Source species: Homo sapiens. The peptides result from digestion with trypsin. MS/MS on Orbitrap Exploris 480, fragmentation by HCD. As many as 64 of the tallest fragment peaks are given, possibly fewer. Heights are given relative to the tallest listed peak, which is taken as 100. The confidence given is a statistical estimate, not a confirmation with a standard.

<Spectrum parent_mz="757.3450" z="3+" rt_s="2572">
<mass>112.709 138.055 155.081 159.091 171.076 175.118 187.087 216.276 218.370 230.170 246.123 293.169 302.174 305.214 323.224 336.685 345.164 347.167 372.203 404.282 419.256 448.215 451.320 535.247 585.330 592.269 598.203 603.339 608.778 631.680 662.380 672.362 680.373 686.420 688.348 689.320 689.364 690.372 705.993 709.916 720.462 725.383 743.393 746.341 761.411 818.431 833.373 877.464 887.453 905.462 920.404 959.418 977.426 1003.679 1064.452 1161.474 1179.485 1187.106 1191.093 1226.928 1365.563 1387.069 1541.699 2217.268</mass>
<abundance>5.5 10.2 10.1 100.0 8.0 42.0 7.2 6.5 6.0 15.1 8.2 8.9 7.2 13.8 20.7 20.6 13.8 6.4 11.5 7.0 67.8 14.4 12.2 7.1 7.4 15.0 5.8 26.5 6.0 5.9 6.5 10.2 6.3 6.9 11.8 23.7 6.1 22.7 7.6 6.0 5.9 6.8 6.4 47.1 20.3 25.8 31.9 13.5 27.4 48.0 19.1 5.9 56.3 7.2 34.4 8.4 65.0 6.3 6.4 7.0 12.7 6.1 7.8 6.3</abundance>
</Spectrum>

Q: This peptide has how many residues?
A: The peptide has 21 residues.

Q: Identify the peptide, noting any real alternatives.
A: (tmtpro)-NPSSAGSWN(deam)SGSSGPGSTGN(deam)R (0.99)

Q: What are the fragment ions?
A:
175.118 y1
347.167 y3
448.215 y4
535.247 y5
592.269 y6
689.320 y7
345.164 y7^2
746.341 y8
833.373 y9
920.404 y10
977.426 y11
1064.452 y12
1179.485 y13
1365.563 y14
419.256 b1
603.339 b3
690.372 b4
761.411 b5
818.431 b6
905.462 b7
959.418 y11-H2O
1161.474 y13-H2O
585.330 b3-H2O
672.362 b4-H2O
743.393 b5-H2O
887.453 b7-H2O
662.380 a4
877.464 a7
155.081 internal GP
159.091 W immonium
305.214 intact tag

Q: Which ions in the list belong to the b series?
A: b1, b3, b4, b5, b6 and b7.